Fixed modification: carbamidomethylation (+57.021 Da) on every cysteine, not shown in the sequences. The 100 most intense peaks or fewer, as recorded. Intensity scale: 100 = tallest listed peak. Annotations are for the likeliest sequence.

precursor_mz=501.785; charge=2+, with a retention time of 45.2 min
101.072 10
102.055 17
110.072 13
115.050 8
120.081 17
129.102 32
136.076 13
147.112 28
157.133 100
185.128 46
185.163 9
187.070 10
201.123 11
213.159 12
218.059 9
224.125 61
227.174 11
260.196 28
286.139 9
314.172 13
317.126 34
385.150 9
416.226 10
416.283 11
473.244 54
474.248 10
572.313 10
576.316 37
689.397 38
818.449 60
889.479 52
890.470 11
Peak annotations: y1 = 147.112, y2 = 260.196, y4 = 416.283, y5 = 576.316, y6 = 689.397, y7 = 818.449, y8 = 889.479, b2 = 185.128, b3 = 314.172, y1-H2O = 129.102, a2 = 157.133, VL-CO internal = 185.163, VL internal = 213.159, CG internal = 218.059, CGV internal = 317.126, imm(E) = 102.055
Possible sequences:
* LAELCGVLK (0.99)
PTMs: only the fixed ones; Calculated monoisotopic mass: 1001.5580 Da; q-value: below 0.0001; Source protein: Importin-4 (IPO4, Q8TEX9); Taxon: Homo sapiens; Measured neutral mass: 1001.555 Da; Residues whose order the peaks leave open: G6-V7

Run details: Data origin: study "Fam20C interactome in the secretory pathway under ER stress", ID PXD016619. Species of origin: Homo sapiens. Experimental condition: strain: HepG2; material: cells; genotype: FLAG-tagged Fam20C overexpression; extract: anti-FLAG immunoprecipitation, in-gel digest. Protein digestion was performed with trypsin. The peptide ions were fragmented by HCD; the mass spectrometer was Q Exactive.